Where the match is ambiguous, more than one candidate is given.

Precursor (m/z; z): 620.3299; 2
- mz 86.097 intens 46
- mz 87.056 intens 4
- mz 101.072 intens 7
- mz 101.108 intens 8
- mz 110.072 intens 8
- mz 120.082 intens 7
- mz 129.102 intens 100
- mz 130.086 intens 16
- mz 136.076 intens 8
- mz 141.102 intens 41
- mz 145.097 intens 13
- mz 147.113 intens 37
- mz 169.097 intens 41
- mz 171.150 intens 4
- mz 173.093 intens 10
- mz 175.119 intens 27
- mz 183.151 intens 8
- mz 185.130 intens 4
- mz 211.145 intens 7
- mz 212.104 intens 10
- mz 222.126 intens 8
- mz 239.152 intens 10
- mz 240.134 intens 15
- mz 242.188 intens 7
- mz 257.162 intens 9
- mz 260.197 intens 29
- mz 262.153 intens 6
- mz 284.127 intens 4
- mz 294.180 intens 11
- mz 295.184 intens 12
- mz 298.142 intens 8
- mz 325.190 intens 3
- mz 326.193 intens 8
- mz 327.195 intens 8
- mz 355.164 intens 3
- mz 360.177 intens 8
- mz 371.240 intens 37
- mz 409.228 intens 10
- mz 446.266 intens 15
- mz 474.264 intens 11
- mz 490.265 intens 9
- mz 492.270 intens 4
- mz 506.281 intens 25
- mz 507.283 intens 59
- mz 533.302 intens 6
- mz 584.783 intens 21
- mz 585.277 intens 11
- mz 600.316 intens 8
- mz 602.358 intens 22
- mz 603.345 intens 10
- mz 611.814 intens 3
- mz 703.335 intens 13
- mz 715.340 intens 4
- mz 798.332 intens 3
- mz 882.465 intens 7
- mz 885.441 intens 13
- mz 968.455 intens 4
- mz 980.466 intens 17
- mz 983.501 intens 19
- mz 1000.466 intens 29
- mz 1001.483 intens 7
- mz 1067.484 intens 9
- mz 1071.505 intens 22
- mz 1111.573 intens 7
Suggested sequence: KQTTTFSADLK, probability 99%
Modifications: none
Formula: C54H90N14O19
Precursor mass error: -4.4 ppm
From protein: AsmA family protein (MXAN_0182, Q1DFV8)
Location: 523-533
Precursor neutral mass: 1238.645 Da
Order taken from the database: T4-F6, A8-D9
Annotated peaks: y1-H2O = 129.102 | Imm-L/I = 86.097 | y1 = 147.113 | y2 = 260.197 | y9 = 983.501 | b9 = 980.466 | y1-NH3 = 130.086 | b2-NH3 = 240.134 | y4 = 446.266 | b2-H2O = 239.152 | b2 = 257.162 | a1 = 101.108 | Imm-Q = 101.072 | y2-H2O = 242.188 | y8 = 882.465 | Imm-F = 120.082 | y10 = 1111.573 | y5 = 533.302 | prec-NH3^2 = 611.814

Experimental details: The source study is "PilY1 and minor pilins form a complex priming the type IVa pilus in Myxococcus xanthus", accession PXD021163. The sample was taken from Myxococcus xanthus DK 1622. Recorded for this sample: strain: DK1622 derivative. Cleaved with trypsin. MS used: Q Exactive.